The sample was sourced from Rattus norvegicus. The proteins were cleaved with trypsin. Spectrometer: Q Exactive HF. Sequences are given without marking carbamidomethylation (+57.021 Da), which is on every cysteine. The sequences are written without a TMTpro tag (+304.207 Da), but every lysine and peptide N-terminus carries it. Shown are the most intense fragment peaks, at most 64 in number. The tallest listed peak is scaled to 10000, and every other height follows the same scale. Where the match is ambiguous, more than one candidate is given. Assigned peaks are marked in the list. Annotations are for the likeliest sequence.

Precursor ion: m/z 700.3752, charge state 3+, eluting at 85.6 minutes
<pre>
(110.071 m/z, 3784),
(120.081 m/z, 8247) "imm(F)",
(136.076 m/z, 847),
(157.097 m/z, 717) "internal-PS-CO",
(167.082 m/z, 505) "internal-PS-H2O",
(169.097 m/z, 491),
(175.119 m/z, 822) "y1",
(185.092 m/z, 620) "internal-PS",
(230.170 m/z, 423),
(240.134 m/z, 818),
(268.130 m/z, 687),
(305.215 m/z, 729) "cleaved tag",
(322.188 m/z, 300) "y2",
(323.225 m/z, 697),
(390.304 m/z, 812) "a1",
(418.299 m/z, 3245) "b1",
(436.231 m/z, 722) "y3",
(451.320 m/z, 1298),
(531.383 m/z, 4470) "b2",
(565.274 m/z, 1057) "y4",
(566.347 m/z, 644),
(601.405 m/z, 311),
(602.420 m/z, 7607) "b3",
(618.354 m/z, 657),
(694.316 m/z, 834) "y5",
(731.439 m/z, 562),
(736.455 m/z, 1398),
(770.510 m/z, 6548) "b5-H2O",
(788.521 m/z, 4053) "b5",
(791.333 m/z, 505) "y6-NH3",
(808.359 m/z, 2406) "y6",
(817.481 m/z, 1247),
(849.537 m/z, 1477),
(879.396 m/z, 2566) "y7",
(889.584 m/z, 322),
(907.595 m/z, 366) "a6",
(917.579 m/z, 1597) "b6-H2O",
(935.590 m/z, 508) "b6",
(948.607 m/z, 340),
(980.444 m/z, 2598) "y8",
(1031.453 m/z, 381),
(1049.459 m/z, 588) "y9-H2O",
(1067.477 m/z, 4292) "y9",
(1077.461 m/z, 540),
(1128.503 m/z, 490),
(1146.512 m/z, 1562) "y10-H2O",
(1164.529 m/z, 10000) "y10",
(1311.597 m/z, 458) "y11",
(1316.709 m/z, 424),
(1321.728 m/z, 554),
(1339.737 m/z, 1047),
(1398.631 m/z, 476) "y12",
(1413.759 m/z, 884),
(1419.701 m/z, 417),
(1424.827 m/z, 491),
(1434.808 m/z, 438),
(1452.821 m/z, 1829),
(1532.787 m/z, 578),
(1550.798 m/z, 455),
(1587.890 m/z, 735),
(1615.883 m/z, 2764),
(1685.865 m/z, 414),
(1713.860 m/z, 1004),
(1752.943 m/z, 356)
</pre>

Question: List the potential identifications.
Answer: IIAVSFPSTANEENFR (99%)